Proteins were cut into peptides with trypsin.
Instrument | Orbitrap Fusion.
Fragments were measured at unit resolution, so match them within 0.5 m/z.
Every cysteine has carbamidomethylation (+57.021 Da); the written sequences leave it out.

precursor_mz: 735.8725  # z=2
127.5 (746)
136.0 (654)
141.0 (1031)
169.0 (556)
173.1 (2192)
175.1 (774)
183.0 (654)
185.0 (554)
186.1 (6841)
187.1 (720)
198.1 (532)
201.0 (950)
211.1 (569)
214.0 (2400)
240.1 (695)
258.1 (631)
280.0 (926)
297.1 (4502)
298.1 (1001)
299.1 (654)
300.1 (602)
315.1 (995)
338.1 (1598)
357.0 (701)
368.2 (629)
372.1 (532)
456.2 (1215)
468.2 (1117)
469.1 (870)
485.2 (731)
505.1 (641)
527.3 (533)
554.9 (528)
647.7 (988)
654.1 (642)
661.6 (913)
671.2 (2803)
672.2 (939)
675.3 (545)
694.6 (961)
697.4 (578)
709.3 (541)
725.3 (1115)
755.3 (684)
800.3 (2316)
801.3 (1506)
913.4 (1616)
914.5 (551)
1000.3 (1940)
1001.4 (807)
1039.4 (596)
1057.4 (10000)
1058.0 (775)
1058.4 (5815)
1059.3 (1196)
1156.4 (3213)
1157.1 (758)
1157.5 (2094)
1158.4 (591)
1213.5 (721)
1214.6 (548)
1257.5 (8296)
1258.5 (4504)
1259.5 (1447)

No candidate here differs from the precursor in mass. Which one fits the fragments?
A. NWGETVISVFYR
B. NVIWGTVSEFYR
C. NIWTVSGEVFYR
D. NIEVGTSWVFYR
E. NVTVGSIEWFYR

Option E. Matched b and y ion counts: 5 for A, 7 for B, 4 for C, 5 for D and 12 for E.

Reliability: firm
Peak assignments: 136.0 Imm-Y, 175.1 y1, 186.1 a2, 214.0 b2, 297.1 b3-H2O, 315.1 b3, 338.1 y2, 468.2 y3-NH3, 485.2 y3, 671.2 y4 or b7, 800.3 y5 or b8, 913.4 y6, 914.5 y6 iso1, 1000.3 y7, 1001.4 y7 iso1, 1039.4 y8-H2O, 1057.4 y8, 1156.4 y9, 1257.5 y10, 1258.5 y10 iso1